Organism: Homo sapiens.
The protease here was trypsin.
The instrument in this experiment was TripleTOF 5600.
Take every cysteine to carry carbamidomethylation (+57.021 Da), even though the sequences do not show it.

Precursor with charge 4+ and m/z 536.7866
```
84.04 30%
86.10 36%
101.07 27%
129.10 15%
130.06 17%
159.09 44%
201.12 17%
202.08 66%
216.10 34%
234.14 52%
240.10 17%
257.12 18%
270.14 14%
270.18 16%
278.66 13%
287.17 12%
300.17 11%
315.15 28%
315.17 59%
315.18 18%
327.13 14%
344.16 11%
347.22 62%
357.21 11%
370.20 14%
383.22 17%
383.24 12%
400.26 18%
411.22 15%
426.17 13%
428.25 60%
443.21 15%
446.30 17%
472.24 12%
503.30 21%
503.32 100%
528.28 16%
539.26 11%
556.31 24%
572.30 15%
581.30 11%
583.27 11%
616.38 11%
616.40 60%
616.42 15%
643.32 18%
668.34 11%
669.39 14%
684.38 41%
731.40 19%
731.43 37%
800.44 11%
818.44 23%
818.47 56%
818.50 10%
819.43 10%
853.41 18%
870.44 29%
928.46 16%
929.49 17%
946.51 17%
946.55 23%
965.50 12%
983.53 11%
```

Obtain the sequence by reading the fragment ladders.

The precursor ion at m/z 536.7866 carries charge 4+, so its neutral mass is 2143.117 Da.

Starting from water plus a proton (19.018), the y series reads from the C-terminus:
y2 234.14: +215.12 = a gap that fits K + S (order open)
y3 347.22: +113.08 = L/I
y4 446.30: +99.08 = V
y5 503.32: +57.02 = G
y6 616.40: +113.08 = L/I
y7 731.43: +115.03 = D
y8 818.47: +87.04 = S
Remaining mass between the last y ion and MH+: 1325.65 = an unread stretch

b ladder, starting at 1.007 for a proton, read from the N-terminus:
b2 202.08: +201.07 = a gap that fits N + S (order open)
b3 315.17: +113.09 = L/I
b4 428.25: +113.08 = L/I
b5 556.31: +128.06 = Q
b6 684.38: +128.07 = Q
b7 870.44: +186.06 = W
b8 983.53: +113.09 = L/I

b 983.53 plus y 818.47 differs from the neutral mass plus two protons by 343.13 = an unread stretch

Combined: [201.07 Da]LLQQWL[343.13 Da]SDLGVL[215.12 Da]. These steps give only the mass of each gap. Read L as L or I.

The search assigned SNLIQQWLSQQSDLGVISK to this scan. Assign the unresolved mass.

SN accounts for the 201.07 gap (calc. 201.075).
SQQ accounts for the 343.13 gap (calc. 343.149).
SK accounts for the 215.12 gap (calc. 215.127).
Calculated mass 2143.127 Da; observed 2143.117 Da.

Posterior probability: 99%
Ion assignments: {"y2": 234.14, "y3": 347.22, "y4": 446.30, "y5": 503.32, "y6": 616.40, "y7": 731.43, "y8": 818.47, "y9": 946.51, "y11++": 581.30, "b2": 202.08, "b3": 315.17, "b4": 428.25, "b5": 556.31, "b6": 684.38, "b7": 870.44, "b8": 983.53, "y7-H2O++": 357.21, "y8-H2O": 800.44, "y9-NH3": 929.49, "y11-H2O++": 572.30, "b4-NH3": 411.22, "b7-NH3": 853.41, "b8-H2O": 965.50, "a3": 287.17, "a4": 400.26, "LS internal": 201.12, "LGV internal": 270.18, "WL internal": 300.17, "Imm-Q-NH3": 84.04, "Imm-L/I": 86.10, "Imm-Q": 101.07, "Imm-W": 159.09}